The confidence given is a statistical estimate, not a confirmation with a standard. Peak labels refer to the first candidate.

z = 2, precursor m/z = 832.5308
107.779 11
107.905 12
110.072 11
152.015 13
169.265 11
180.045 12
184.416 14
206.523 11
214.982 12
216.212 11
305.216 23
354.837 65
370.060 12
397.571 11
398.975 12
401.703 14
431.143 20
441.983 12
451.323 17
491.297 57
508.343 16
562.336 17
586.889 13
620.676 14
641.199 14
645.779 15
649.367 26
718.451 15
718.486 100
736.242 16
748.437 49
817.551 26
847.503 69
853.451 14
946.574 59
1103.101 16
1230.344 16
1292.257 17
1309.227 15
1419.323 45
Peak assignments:
m/z 451.32: y1 +K(tmtpro)
m/z 508.34: y2 +G
m/z 718.49: y4 +PL
m/z 817.55: y5 +V
m/z 491.30: b1 +(tmtpro)-W
m/z 562.34: b2 +A
m/z 649.37: b3 +S
m/z 748.44: b4 +V
m/z 847.50: b5 +V
m/z 946.57: b6 +V
m/z 305.22: tag ion
ID: (tmtpro)-WASVVVPLGK(tmtpro), 0.99
Formula: C67[13C]14H132N14[15N]4O18; Share of listed intensity explained: 49%; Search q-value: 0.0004; Observed mass: 1663.047 Da; Order taken from the database: P7-L8

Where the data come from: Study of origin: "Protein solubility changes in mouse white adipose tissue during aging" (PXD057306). Species sampled: Mus musculus. Sample conditions: run type: fraction series; material: white adipose tissue; fraction: basic pH reverse phase fraction 12. The peptides come from proteins digested with trypsin. Instrument: Q Exactive HF; fragmentation: HCD.